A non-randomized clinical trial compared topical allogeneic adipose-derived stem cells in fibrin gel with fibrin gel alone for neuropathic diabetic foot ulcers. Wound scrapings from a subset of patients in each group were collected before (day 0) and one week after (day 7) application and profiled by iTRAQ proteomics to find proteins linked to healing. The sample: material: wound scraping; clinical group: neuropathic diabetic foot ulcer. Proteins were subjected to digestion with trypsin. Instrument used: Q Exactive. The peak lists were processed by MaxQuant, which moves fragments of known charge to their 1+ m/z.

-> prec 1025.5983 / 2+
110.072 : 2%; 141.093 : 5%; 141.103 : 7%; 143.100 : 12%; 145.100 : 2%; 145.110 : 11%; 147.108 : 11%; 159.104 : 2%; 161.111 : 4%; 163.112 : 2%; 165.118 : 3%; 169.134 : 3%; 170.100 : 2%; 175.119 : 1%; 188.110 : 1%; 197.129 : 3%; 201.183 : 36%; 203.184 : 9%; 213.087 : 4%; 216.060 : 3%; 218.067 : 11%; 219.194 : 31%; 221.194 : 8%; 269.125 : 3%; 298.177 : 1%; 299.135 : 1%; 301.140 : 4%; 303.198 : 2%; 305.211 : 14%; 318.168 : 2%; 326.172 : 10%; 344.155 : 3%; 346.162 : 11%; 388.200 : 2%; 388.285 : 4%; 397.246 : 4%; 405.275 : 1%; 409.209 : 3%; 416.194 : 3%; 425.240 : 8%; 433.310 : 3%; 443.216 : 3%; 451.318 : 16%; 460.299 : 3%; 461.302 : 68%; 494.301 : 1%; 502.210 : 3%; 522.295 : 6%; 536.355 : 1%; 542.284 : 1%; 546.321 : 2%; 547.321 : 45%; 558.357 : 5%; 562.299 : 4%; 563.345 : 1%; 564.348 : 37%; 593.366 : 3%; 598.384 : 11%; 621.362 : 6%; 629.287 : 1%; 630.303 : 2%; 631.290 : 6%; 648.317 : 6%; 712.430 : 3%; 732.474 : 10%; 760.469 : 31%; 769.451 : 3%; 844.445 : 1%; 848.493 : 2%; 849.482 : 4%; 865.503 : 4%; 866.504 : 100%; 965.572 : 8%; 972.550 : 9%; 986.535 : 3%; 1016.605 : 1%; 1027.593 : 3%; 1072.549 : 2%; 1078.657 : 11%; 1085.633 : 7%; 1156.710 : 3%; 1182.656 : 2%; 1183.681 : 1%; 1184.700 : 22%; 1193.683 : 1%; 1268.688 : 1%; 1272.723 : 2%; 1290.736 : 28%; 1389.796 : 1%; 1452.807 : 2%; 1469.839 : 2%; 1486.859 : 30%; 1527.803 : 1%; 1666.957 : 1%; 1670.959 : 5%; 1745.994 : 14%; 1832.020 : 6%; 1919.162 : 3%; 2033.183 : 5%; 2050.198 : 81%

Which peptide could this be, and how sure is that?
MK[iTRAQ8plex]PVPDLVPGNFK[iTRAQ8plex] - firm

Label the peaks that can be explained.
* 169.134 = internal PV-CO
* 197.129 = internal PV
* 213.087 = internal PD
* 269.125 = internal PGN
* 305.211 = whole tag
* 326.172 = internal PDL
* 409.209 = internal PVPD
* 416.194 = internal PGNF
* 425.240 = internal VPDL
* 433.310 = y1-H2O
* 451.318 = y1
* 522.295 = internal PVPDL
* 536.355 = a2
* 547.321 = b2-NH3
* 564.348 = b2
* 598.384 = y2
* 621.362 = internal PVPDLV
* 712.430 = y3
* 732.474 = a4
* 760.469 = b4
* 769.451 = y4
* 849.482 = y5-NH3
* 866.504 = y5
* 965.572 = y6
* 972.550 = b6
* 1016.605 = precursor-H2O^2+
* 1078.657 = y7
* 1085.633 = b7
* 1156.710 = a8
* 1184.700 = b8
* 1193.683 = y8
* 1272.723 = y9-H2O
* 1290.736 = y9
* 1389.796 = y10
* 1452.807 = b11
* 1469.839 = y11-NH3
* 1486.859 = y11
* 1919.162 = y12
* 2050.198 = precursor

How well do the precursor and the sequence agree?
Against the calculated m/z of 1025.6026, the error is -4.2 ppm.

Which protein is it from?
Fibrinogen alpha chain (FGA, P02671), residues 226 to 238.

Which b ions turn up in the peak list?
b2, b4, b6, b7, b8 and b11.

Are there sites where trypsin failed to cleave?
No missed cleavages.